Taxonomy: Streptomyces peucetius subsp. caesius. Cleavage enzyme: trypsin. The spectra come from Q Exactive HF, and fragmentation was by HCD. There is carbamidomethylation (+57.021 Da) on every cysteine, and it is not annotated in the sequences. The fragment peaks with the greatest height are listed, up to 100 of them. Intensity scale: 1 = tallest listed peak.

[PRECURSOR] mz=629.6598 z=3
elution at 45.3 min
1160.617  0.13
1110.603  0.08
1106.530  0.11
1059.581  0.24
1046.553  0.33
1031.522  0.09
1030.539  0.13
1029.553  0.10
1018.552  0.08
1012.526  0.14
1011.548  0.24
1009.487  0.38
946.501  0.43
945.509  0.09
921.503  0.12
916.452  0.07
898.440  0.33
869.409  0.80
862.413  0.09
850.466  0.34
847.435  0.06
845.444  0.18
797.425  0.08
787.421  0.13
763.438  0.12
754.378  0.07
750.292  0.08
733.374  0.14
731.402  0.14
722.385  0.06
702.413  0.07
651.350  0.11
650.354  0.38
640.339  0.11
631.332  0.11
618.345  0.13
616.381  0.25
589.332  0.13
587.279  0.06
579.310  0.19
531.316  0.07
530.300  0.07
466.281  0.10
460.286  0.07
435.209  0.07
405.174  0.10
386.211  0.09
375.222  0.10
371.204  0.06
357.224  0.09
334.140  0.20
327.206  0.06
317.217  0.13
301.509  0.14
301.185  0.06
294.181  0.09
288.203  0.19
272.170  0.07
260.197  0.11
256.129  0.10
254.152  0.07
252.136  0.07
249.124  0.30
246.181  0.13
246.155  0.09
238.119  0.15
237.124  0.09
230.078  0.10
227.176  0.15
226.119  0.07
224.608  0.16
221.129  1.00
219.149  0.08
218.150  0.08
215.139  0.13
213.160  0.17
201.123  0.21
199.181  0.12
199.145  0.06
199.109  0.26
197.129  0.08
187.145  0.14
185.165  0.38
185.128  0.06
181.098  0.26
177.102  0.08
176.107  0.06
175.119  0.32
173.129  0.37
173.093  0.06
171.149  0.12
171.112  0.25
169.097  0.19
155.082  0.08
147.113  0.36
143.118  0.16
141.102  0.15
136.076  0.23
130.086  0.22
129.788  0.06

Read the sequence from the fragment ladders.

The precursor is at m/z 629.6598, its charge is 3+, and its neutral mass is 1885.958 Da.

The y ladder begins at 19.018 (water plus a proton) and is read from the C-terminus:
y1 147.113: +128.095 = K
y2 246.181: +99.068 = V
y3 317.217: +71.036 = A
y5 579.310: +262.093 = maybe D + F, or M + M; order not shown
y6 650.354: +71.044 = A
y7 763.438: +113.084 = L/I
y8 850.466: +87.028 = S
y9 921.503: +71.037 = A
y10 1018.552: +97.049 = P
What remains between the final y ion and the whole peptide (MH+)? 868.41 = a stretch of undetermined residues

From the N-terminus, the b series, with one proton (1.007) as its origin:
b2 201.123: +200.116 = maybe L/I + S, or T + V; order not shown
b3 357.224: +156.101 = R
b? 640.339: +283.115 = maybe P + W; order not shown
b? 754.378: +114.039 = possibly N, or G + G
b? 869.409: +115.031 = D

These steps get as far as (200.116 Da)R(283.115 Da)(114.039 Da)DPASLA(262.093 Da)AVK, leaving the gaps open. Mass does not tell L from I, so L stands for either.

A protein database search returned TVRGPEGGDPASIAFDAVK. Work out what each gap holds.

200.116 Da is TV, whose residues add up to 200.116.
283.115 Da is GPE, whose residues add up to 283.117.
114.039 Da is GG, whose residues add up to 114.043.
262.093 Da is FD, whose residues add up to 262.095.
Calculated mass 1885.953 Da; observed 1885.958 Da.

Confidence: firm
Peak assignments: 147.113 [y1+] | 246.181 [y2+] | 317.217 [y3+] | 579.310 [y5+] | 650.354 [y6+] | 763.438 [y7+] | 850.466 [y8+] | 921.503 [y9+] | 1018.552 [y10+] | 201.123 [b2+] | 357.224 [b3+] | 640.339 [b6+] | 754.378 [b8+] | 869.409 [b9+] | 435.209 [b9++] | 130.086 [y1-NH3+] | 1106.530 [b12-H2O+] | 862.413 [b18-NH3++] | 173.129 [a2+] | 230.078 [GGD internal] | 238.119 [PAS-H2O internal] | 256.129 [PAS internal] | 334.140 [AFD internal] | 405.174 [AFDA internal]